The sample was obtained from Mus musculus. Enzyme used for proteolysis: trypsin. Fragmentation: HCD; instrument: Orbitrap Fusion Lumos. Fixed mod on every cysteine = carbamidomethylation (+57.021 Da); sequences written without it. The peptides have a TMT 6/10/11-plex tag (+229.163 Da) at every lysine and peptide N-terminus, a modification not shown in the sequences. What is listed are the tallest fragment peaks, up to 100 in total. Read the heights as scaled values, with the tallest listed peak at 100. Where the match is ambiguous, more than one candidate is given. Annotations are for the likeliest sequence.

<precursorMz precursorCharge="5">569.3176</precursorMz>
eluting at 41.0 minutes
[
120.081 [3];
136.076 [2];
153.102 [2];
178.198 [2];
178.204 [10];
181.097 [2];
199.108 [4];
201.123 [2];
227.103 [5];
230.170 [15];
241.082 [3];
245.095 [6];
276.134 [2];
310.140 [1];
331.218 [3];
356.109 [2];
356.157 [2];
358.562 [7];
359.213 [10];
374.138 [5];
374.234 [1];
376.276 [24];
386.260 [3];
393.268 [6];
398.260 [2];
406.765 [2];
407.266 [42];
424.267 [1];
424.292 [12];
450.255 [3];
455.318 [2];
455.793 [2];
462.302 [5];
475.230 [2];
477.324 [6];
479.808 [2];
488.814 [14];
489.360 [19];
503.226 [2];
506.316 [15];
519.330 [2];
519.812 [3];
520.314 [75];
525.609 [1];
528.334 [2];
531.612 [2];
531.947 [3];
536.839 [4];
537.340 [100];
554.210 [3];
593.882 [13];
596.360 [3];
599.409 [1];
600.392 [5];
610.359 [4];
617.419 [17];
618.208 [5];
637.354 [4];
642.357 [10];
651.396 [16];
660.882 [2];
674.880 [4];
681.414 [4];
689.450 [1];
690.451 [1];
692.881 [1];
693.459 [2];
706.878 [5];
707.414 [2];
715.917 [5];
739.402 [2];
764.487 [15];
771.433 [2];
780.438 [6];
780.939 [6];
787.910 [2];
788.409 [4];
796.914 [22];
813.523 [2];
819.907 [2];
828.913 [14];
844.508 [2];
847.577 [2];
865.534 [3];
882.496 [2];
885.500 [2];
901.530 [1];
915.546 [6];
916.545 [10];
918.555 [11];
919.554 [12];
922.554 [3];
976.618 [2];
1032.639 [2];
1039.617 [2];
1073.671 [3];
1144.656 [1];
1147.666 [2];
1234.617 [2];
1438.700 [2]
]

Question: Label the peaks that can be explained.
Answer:
- y1, 376.276
- y3, 847.577
- y3 2+, 424.292
- y4, 976.618
- y4 2+, 488.814
- y5, 1073.671
- y5 2+, 537.340
- y5 3+, 358.562
- y6 2+, 593.882
- y7 2+, 651.396
- y8 2+, 715.917
- y9 2+, 780.438
- b1, 359.213
- b3, 813.523
- b3 2+, 407.266
- b4 2+, 455.793
- b5, 1039.617
- b5 2+, 520.314
- b7 2+, 642.357
- b8 2+, 706.878
- b10 2+, 828.913
- y4-H2O 2+, 479.808
- y5-H2O 2+, 528.334
- y9-H2O 2+, 771.433
- b3-H2O 2+, 398.260
- b10-H2O 2+, 819.907
- a1, 331.218
- int PE-CO, 199.108
- int PE, 227.103
- int PM(+15.99), 245.095
- int EPM(+15.99), 374.138
- int PK, 455.318
- int PM(+15.99)EED, 618.208
- int PKPE, 681.414
- tag ion, 230.170
- y9 2+ isotope, 780.939

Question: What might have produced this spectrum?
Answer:
#1 EPKPEPM(+15.99)EEDLPENKK | 99%

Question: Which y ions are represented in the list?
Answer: y1, y3, y4, y5, y6, y7, y8 and y9.

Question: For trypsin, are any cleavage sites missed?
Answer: 1 found, after K15.

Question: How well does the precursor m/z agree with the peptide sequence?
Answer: The calculated m/z equals 569.3194; accordingly, the error equals -3.1 ppm.